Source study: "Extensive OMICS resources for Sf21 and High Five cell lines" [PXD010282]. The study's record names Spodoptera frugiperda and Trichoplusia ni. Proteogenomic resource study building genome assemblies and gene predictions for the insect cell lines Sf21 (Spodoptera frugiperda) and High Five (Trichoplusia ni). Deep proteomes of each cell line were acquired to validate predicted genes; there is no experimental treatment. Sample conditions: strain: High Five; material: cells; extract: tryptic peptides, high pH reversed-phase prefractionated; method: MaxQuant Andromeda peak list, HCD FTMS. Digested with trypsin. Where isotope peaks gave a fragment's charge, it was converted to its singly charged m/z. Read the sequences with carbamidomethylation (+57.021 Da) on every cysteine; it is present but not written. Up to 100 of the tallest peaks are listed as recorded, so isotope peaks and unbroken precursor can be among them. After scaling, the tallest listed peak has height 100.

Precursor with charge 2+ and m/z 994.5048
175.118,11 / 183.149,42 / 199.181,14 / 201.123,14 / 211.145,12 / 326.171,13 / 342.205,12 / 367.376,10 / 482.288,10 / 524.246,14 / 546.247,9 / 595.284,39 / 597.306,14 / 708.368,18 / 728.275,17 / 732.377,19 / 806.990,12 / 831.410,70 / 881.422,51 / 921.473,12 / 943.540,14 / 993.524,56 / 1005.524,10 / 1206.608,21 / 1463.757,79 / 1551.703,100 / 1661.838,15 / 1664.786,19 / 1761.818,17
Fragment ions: 175.118 y1, 524.246 y4, 595.284 y5, 708.368 y6, 921.473 y8, 1206.608 y11, 1551.703 y14, 1664.786 y15, 1761.818 y16, 881.422 y16^2, 199.181 a2, 183.149 int(LP-CO), 211.145 int(LP), 326.171 int(PID)
Matches:
#1 ILPIDDDGDINVIASFDR, 0.99
Calculated monoisotopic mass: 1986.9898 Da
Precursor mass error: +2.6 ppm
Share of listed intensity explained: 51%
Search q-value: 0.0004
Precursor neutral mass: 1986.995 Da